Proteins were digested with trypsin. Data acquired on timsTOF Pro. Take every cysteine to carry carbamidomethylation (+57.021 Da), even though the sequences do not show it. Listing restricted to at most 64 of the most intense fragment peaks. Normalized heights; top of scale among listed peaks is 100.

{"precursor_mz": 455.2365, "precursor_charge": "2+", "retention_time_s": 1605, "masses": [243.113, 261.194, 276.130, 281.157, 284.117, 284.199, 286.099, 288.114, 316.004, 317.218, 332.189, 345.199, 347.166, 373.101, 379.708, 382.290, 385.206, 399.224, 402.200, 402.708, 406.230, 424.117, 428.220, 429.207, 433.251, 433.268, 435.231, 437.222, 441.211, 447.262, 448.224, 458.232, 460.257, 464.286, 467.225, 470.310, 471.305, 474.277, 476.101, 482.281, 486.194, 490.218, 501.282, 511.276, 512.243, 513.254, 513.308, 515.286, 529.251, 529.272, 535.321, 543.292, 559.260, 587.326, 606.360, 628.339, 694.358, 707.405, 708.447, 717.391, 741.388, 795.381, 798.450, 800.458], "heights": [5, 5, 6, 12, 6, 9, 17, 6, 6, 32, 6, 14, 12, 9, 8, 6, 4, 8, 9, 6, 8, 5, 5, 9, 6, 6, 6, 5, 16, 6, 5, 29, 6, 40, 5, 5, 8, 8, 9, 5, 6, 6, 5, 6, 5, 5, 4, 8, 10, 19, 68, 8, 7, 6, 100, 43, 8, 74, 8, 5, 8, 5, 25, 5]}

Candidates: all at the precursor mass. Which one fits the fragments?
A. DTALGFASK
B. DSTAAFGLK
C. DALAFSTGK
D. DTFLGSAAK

B
The b and y ions that match come to 2 for A, 5 for B, 0 for C and 0 for D.

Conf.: 99%
Assigned peaks: 606.36 is y6, 707.41 is y7, 535.32 is y5, 464.29 is y4, 317.22 is y3, 286.10 is b3-H2O, 345.20 is y7-H2O++, 447.26 is y4-NH3